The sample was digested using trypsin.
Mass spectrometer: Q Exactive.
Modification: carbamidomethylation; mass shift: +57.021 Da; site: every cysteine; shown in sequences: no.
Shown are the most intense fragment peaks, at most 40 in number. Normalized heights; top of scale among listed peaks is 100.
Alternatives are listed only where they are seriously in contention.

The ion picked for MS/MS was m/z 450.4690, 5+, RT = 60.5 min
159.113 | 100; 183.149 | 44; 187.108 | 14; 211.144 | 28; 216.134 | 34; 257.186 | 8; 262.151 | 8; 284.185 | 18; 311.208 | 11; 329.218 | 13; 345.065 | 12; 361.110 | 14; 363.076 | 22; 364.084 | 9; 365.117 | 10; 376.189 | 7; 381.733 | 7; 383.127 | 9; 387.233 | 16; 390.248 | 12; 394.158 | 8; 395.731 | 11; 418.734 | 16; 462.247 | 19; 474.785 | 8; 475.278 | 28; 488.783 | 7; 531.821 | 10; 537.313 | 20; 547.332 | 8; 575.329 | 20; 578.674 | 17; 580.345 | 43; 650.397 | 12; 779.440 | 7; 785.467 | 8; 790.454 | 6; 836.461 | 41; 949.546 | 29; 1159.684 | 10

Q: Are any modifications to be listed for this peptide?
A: No, there is none to report.

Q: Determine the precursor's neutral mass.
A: Neutral mass = 5 × (m/z − 1.00728) = 2247.309 Da.

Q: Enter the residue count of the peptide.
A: 21 amino acid residues.

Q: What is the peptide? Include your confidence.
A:
#1 SVSKLPGLGHIPIIGELFKSR - 0.99

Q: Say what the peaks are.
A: 159.11 [a2+]; 183.15 [internal LP-CO]; 187.11 [b2+]; 211.14 [internal LP]; 216.13 [internal SK]; 262.15 [y2+]; 311.21 [internal SKL-H2O]; 329.22 [internal SKL]; 387.23 [y10+++]; 390.25 [y3+]; 418.73 [y7++]; 462.25 [internal PGLGH]; 475.28 [y8++]; 488.78 [b10++]; 531.82 [y9++]; 537.31 [y4+]; 575.33 [internal PGLGHI]; 578.67 [y16+++]; 580.35 [y10++]; 650.40 [y5+]; 779.44 [y6+]; 836.46 [y7+]; 949.55 [y8+]; 1159.68 [y10+]

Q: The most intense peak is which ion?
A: The identity of the m/z 159.113 peak is a2+: the first 2 residues (SV), charge 1+, minus CO.

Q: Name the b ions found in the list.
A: b2 and b10.

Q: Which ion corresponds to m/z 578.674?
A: At m/z 578.674: y16+++, corresponding to the last 16 residues (PGLGHIPIIGELFKSR), charge 3+.

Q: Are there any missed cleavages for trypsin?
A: missed=2; after K4 and K19.